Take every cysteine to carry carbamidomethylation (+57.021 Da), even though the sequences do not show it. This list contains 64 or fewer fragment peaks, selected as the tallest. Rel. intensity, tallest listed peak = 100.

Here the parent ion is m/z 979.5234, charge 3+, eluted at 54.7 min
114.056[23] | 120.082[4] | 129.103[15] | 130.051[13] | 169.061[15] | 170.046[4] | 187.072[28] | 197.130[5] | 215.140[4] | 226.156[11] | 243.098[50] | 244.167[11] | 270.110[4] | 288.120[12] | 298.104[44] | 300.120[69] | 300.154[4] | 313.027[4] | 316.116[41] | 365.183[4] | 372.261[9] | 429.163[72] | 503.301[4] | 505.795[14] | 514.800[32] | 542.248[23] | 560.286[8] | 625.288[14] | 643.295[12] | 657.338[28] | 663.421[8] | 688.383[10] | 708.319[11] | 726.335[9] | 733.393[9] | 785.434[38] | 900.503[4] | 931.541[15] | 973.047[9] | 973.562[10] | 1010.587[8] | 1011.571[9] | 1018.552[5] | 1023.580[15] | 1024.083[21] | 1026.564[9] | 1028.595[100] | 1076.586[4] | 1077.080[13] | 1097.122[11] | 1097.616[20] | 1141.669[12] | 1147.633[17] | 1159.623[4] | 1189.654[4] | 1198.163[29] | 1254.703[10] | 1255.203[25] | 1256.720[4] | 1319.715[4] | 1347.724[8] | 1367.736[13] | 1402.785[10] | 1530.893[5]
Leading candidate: (ac)-AEGEITTFTALTEKFNLPPGNYKKPK (prob. 0.99)
Formula: C135H210N32O41 | Error: +5.2 ppm | Bonds covered: 17 of 25 | Protein: Fibroblast growth factor 1 (FGF1, P05230)
Assignments:
114.056,b1+
120.082,imm F
129.103,y1-H2O+
169.061,int EG-H2O
187.072,int EG
197.130,int IT-H2O
215.140,int IT
226.156,y2-H2O+
243.098,b2+
244.167,y2+
298.104,int EGE-H2O
300.120,b3+
300.154,int GEI
316.116,int EGE
372.261,y3+
429.163,b4+
503.301,int KFNL
514.800,y9++
542.248,b5+
560.286,int PGNYK
625.288,b6-H2O+
643.295,b6+
657.338,int PPGNYK
663.421,y5+
688.383,int PGNYKK
726.335,b7-H2O+
931.541,y8+
973.047,y17++
1011.571,y9-NH3+
1023.580,y18++
1024.083,y18++ iso1
1028.595,y9+
1097.122,y19++
1097.616,y19++ iso1
1141.669,y10+
1147.633,y20++
1189.654,y21-NH3++
1198.163,y21++
1254.703,y22++
1255.203,y22++ iso1
1347.724,y24++
1402.785,y12+
1530.893,y13+

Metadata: The sample was sourced from Homo sapiens. Enzyme: trypsin. The method of fragmentation was HCD.